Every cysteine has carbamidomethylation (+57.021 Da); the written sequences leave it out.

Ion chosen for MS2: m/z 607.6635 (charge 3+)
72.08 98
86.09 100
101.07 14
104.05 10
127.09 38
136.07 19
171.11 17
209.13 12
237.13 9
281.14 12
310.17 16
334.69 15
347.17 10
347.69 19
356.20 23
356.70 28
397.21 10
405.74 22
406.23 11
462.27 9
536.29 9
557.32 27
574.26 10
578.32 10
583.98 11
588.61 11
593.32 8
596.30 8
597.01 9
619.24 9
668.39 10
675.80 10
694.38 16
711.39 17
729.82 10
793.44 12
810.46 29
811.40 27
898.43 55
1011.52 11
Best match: HVVFGK(carb)VLSGMDVVYK [low]
Fragment annotation:
72.08  Imm-V
86.09  Imm-L/I
136.07  Imm-Y
237.13  b2
310.17  y2
347.69  b6-17^2+
356.20  b6^2+
405.74  b7^2+
711.39  b6
793.44  b7-17
810.46  b7
811.40  y7
898.43  y8
1011.52  y9

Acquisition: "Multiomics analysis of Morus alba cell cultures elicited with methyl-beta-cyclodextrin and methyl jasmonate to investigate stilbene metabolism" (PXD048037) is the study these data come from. Sample organism: Morus alba. The sample: material: suspension culture cells; extract: total protein, phenol extraction, tryptic digest. Digested with trypsin. The measurements used 6550 iFunnel Q-TOF LC/MS as the mass spectrometer and CID for fragmentation.